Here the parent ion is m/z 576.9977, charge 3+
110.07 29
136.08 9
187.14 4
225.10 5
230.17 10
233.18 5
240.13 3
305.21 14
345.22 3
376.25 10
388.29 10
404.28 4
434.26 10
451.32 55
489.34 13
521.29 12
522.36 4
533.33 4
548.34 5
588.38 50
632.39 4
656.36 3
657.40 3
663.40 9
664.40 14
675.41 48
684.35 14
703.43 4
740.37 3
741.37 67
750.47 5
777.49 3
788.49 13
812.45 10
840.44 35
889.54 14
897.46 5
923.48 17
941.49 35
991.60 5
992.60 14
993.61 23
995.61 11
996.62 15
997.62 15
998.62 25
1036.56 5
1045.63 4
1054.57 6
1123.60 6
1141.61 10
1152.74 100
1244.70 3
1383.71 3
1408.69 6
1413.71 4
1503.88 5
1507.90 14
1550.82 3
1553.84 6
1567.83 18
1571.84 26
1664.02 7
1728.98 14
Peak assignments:
  451.32 y_1
  588.38 y_2
  675.41 y_3
  788.49 y_4
  889.54 y_5
  1045.63 y_7
  434.26 b_1
  521.29 b_2
  684.35 b_3
  741.37 b_4
  840.44 b_5
  941.49 b_6
  1054.57 b_7
  1141.61 b_8
  657.40 y_3-H2O
  923.48 b_6-H2O
  1036.56 b_7-H2O
  1123.60 b_8-H2O
  656.36 a_3
  812.45 a_5
  1728.98 prec
  225.10 internal-SH
  110.07 immonium H
  136.08 immonium Y
  305.21 intact tag
Ranking:
1) [+304.2071]-ESYGVTLSHK[+304.2071] - near certain, 99%
Elemental formula: C65[13C]14H127N15[15N]4O23 | Calculated mass: 1727.9703 Da | Error: +0.5 ppm | Share of listed intensity explained: 54% | Organism: Rattus norvegicus | Observed mass: 1727.971 Da

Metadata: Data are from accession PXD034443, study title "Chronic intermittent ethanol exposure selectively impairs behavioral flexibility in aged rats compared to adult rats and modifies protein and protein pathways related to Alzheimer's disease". The specimen is from Rattus norvegicus. Hippocampus homogenized in 8 M urea/HEPES by sonication, reduced with TCEP, alkylated with iodoacetamide, trypsin digested; TMTpro labelled, fractionated, phosphopeptides enriched for phospho runs; analysed on Q Exactive HF. Recorded for this sample: material: hippocampus; time: young adult (8 weeks old at start); tmt mix: ethanol gavage and water gavage rats; fraction: 4. Cleavage enzyme: trypsin. MS/MS acquired on Q Exactive HF.